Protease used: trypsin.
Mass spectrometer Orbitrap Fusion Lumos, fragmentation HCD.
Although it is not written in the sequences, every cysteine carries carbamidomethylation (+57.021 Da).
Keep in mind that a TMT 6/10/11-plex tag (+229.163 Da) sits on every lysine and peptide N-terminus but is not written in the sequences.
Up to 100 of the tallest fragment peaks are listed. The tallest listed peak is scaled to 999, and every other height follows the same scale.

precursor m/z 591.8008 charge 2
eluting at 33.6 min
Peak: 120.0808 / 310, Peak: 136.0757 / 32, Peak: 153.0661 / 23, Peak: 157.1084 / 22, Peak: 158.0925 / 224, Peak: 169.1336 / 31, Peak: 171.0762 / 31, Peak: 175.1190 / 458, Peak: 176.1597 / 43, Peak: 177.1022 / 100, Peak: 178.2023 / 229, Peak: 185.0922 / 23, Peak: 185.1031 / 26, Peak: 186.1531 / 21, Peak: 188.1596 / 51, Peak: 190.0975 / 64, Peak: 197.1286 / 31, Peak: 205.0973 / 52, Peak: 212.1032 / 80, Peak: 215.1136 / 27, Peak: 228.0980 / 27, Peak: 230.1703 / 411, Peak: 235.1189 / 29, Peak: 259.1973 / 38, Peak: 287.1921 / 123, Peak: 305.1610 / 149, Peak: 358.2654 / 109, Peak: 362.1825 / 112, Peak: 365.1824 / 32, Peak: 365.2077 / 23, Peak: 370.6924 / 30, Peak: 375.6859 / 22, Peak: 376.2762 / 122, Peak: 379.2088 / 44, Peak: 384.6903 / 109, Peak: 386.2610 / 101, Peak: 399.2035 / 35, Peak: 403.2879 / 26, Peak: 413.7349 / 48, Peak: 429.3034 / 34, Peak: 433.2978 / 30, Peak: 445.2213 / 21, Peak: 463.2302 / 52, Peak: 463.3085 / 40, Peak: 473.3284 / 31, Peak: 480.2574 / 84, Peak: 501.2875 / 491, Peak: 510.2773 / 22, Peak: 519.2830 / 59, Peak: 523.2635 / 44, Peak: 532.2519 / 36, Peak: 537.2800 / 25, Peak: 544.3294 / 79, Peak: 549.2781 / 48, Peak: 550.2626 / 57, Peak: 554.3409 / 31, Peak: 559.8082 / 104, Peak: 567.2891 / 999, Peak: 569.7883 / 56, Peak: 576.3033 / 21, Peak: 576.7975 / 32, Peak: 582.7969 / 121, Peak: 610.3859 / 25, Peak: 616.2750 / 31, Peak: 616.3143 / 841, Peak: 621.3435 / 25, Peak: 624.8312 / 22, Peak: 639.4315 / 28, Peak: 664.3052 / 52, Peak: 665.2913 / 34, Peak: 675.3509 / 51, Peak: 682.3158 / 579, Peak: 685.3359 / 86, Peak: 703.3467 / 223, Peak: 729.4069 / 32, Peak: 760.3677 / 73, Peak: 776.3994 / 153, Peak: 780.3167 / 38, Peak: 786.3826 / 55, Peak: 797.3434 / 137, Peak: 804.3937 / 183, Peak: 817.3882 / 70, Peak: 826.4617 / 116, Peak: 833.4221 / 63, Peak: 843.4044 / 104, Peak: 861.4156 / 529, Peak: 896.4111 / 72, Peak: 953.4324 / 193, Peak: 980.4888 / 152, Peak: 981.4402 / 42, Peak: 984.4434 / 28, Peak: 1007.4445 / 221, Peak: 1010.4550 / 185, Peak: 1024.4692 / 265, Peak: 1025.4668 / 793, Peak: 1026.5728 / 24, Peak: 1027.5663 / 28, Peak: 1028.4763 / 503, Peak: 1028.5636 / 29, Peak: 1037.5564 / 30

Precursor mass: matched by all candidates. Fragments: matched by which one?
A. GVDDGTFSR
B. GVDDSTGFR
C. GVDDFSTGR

B. b and y ions matched to peaks: 9 for A, 14 for B and 9 for C.

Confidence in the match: secure, 99%
Ions assigned:
imm. F 120.0808
y1-H2O 157.1084
y1-NH3 158.0925
y1 175.1190
int GF-CO 177.1022
int GF 205.0973
cleaved tag 230.1703
a1 259.1973
b1 287.1921
y2-NH3 305.1610
a2 358.2654
y3-NH3 362.1825
y3 379.2088
b2 386.2610
y4-NH3 463.2302
y4 480.2574
b3 501.2875
y5-H2O 549.2781
y5-NH3 550.2626
y5 567.2891
parent-H2O++ 582.7969
b4 616.3143
y6-H2O 664.3052
y6-NH3 665.2913
a5 675.3509
y6 682.3158
b5-H2O 685.3359
b5 703.3467
a6 776.3994
y7-NH3 780.3167
b6-H2O 786.3826
y7 797.3434
b6 804.3937
a7 833.4221
b7-H2O 843.4044
b7 861.4156
y8 896.4111